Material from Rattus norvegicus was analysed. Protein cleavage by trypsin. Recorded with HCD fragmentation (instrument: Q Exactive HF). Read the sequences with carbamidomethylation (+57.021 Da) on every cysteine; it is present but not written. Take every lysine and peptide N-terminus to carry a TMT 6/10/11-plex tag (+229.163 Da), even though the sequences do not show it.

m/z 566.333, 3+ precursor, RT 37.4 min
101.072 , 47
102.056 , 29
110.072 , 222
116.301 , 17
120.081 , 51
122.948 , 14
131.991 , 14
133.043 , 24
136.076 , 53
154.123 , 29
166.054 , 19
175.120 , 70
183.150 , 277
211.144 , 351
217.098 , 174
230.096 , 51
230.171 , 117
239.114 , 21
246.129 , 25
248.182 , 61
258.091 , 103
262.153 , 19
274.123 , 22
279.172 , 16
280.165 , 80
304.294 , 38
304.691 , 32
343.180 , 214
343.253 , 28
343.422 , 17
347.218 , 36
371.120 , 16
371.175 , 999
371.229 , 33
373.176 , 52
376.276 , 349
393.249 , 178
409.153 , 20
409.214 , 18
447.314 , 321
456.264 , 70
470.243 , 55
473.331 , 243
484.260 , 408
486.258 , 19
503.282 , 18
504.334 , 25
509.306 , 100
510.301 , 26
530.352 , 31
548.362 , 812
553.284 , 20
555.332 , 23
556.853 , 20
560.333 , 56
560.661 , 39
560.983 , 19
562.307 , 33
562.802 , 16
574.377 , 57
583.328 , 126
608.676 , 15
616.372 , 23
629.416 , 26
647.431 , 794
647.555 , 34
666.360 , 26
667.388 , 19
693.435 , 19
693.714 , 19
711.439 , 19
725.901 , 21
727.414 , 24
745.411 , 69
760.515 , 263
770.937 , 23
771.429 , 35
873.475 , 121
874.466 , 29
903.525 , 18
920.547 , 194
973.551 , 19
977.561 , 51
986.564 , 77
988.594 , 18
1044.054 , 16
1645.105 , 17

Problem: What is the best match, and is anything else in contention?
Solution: ICLEQLHTPK
Assignment confidence: confident, 99%
Other possibilities: nothing close

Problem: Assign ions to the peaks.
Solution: 376.276 [y1], 473.331 [y2], 574.377 [y3], 711.439 [y4], 343.253 [b1], 503.282 [b2], 616.372 [b3], 745.411 [b4], 873.475 [b5], 986.564 [b6], 562.307 [b7++], 693.435 [y4-H2O], 347.218 [y4-H2O++], 727.414 [b4-H2O], 560.333 [parent-H2O+++], 560.661 [parent-NH3+++], 101.072 [immonium Q], 102.056 [immonium E], 110.072 [immonium H], 133.043 [immonium C(cam)], 230.171 [whole tag]

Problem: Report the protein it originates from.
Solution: E3 ubiquitin-protein ligase TRIM56 (Trim56, A6J044), residues 23 to 32.

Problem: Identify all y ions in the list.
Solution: y1, y2, y3 and y4.

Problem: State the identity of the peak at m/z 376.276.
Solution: m/z 376.276, ion y1, the last residue (K), charge 1+.

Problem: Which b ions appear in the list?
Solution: b1, b2, b3, b4, b5, b6 and b7.